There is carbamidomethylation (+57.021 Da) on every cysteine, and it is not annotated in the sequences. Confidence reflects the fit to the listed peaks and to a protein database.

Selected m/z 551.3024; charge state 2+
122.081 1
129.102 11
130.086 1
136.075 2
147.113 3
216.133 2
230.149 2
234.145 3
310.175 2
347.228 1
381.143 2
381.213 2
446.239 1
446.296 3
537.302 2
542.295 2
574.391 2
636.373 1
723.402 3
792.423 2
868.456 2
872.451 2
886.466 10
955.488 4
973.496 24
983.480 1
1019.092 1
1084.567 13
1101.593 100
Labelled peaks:
| m/z | ion |
|---|---|
| 1101.593 | precursor |
| 973.496 | y9 |
| 129.102 | y1-18 |
| 886.466 | y8 |
| 955.488 | b9 |
| 147.113 | y1 |
| 723.402 | y7 |
| 792.423 | b8 |
| 537.302 | y5 |
| 542.295 | precursor-18^2 |
| 310.175 | y2 |
| 868.456 | y8-18 |
| 381.213 | y3 |
| 136.075 | immonium Y |
| 216.133 | b2 |
| 636.373 | y6 |
| 130.086 | y1-17 |
Proposed peptides:
1) KSYSVGVAYK | 0.99
Theoretical neutral mass: 1100.5866 Da; Share of listed intensity explained: 84%; Bonds covered: 8 of 9; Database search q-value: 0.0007; Order not fixed by the main ion series: G6-V7

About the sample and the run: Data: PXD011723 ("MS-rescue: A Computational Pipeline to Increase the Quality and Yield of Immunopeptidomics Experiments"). Species sampled: Homo sapiens. Immunopeptidomics of the Jurkat T-cell leukemia line, in which HLA class I peptides were isolated after cell lysis with different detergents at concentrations above or below their critical micelle concentration. The data serve to test a computational pipeline that refines peptide-spectrum assignment using the HLA allele binding specificities of the cell line. Sample conditions: strain: Jurkat; material: cells; health: T-cell acute lymphoblastic leukemia; treatment: lysis with sodium deoxycholate; dose: 0.25% (w/v); extract: HLA class I immunoprecipitation (W6/32); fraction: pooled even fractions. Digestion protocol: none (no protease). The measurements were made on Orbitrap Fusion Lumos.